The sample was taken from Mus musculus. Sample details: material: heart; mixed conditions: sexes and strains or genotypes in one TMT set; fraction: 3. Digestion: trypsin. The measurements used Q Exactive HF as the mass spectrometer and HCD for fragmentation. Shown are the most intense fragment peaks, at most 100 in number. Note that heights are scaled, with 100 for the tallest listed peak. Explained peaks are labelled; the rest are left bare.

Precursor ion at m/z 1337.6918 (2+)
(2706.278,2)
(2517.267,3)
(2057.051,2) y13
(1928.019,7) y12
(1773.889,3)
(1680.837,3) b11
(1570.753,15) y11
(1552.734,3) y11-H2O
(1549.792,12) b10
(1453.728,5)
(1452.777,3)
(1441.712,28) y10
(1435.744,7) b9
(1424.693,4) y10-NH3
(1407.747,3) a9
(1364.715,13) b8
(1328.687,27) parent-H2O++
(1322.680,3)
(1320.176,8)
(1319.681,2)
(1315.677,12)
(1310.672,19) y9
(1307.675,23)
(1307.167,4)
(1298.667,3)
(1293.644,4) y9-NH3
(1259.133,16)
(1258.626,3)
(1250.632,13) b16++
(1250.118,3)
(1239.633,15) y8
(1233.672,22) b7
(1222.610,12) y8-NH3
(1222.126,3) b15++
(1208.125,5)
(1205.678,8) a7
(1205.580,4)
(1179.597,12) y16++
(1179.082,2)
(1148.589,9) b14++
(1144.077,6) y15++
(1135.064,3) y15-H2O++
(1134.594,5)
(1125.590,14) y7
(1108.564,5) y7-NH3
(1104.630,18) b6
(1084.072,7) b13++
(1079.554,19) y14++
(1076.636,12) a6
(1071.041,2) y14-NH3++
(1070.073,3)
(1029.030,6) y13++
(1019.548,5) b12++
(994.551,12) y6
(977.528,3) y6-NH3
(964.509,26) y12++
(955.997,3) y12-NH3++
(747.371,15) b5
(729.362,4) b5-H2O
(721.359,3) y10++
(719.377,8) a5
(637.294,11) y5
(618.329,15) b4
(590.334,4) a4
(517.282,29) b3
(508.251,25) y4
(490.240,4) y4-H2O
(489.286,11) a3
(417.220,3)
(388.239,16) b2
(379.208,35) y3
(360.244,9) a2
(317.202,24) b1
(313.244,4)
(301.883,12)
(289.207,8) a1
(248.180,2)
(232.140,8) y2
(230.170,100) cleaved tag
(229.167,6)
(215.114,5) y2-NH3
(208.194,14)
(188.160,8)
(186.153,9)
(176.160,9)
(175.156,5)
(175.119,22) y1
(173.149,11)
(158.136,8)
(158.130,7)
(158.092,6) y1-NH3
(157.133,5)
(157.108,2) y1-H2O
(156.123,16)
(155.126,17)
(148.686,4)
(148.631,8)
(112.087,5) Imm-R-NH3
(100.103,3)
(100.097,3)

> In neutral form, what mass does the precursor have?
2673.369 Da, obtained as 2 × (m/z − 1.00728).

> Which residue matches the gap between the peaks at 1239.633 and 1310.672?
The gap equals 71.039 and corresponds to alanine (A), which has a residue mass of 71.037.

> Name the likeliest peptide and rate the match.
(+229.16)-SAETEK(+229.16)EMANMK(+229.16)EEFGR, 0.99

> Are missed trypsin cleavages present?
Yes: after K6 and K12 (2 in all).